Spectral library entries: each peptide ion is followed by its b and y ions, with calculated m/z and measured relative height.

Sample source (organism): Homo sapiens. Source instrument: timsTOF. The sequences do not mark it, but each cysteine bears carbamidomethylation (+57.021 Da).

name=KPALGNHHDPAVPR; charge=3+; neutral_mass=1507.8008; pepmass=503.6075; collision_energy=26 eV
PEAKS
297.192:71 (b3)
359.703:55 (b7^2)
396.212:97 (y7^2)
410.276:45 (b4)
428.233:79 (b8^2)
485.746:45 (b9^2)
534.273:53 (b10^2)
539.330:73 (y5)
619.325:66 (b12^2)
642.334:62 (y12^2)
654.357:38 (y6)
690.860:100 (y13^2)
718.399:77 (b7)
791.416:26 (y7)
1099.539:52 (y10)
//

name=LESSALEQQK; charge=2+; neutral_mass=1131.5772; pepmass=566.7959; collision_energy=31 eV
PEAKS
243.134:8 (b2)
275.171:9 (y2)
532.273:6 (y4)
645.357:6 (y5)
716.394:4 (y6)
730.362:100 (b7)
803.426:5 (y7)
858.420:4 (b8)
890.458:7 (y8)
986.479:3 (b9)
1019.500:4 (y9)
//

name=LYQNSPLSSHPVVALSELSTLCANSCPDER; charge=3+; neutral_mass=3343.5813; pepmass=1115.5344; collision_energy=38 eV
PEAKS
516.241:95 (y4)
676.272:26 (y5)
763.304:44 (y6)
926.414:36 (y16^2)
948.384:26 (y8)
968.512:66 (b18^2)
1012.028:31 (b19^2)
1108.415:24 (y9)
1109.528:100 (y20^2)
1119.094:51 (b21^2)
1127.548:85 (b10)
1221.499:34 (y10)
1234.628:34 (b23^2)
1265.089:66 (y23^2)
1291.650:54 (b24^2)
1409.578:23 (y12)
1415.181:67 (b26^2)
1585.742:26 (b29^2)
//

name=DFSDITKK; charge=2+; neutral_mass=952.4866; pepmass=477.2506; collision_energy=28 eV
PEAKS
263.103:27 (b2)
275.208:12 (y2)
350.135:21 (b3)
376.255:10 (y3)
465.162:21 (b4)
489.340:48 (y4)
578.246:8 (b5)
604.366:22 (y5)
691.398:100 (y6)
807.388:7 (b7)
838.467:10 (y7)
//

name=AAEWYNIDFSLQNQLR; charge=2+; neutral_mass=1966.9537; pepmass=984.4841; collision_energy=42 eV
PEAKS
272.124:49 (b3)
288.203:76 (y2)
416.262:100 (y3)
458.203:57 (b4)
530.305:72 (y4)
621.267:62 (b5)
658.363:32 (y5)
735.310:65 (b6)
771.447:57 (y6)
848.394:77 (b7)
858.479:52 (y7)
963.421:61 (b8)
1005.548:33 (y8)
1110.489:34 (b9)
1120.575:70 (y9)
1197.521:26 (b10)
1233.659:68 (y10)
1310.605:34 (b11)
1347.702:54 (y11)
1438.664:29 (b12)
1510.765:37 (y12)
//

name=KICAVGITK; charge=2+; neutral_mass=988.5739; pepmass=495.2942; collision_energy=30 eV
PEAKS
242.186:12 (b2)
248.160:20 (y2)
361.245:22 (y3)
402.217:12 (b3)
418.266:34 (y4)
473.254:32 (b4)
517.334:13 (y5)
572.323:12 (b5)
588.372:5 (y6)
629.344:18 (b6)
742.428:35 (b7)
748.402:100 (y7)
843.476:12 (b8)
861.486:37 (y8)
//

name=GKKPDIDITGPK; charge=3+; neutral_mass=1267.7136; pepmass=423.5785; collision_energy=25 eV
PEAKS
244.166:37 (y2)
301.187:50 (y3)
314.219:35 (b3)
320.195:60 (b6^2)
377.708:74 (b7^2)
402.235:58 (y4)
411.271:50 (b4)
513.285:63 (b10^2)
515.319:100 (y5)
526.298:54 (b5)
542.306:50 (y10^2)
630.346:62 (y6)
639.382:44 (b6)
743.430:30 (y7)
754.409:23 (b7)
858.457:16 (y8)
867.493:18 (b8)
955.509:20 (y9)
//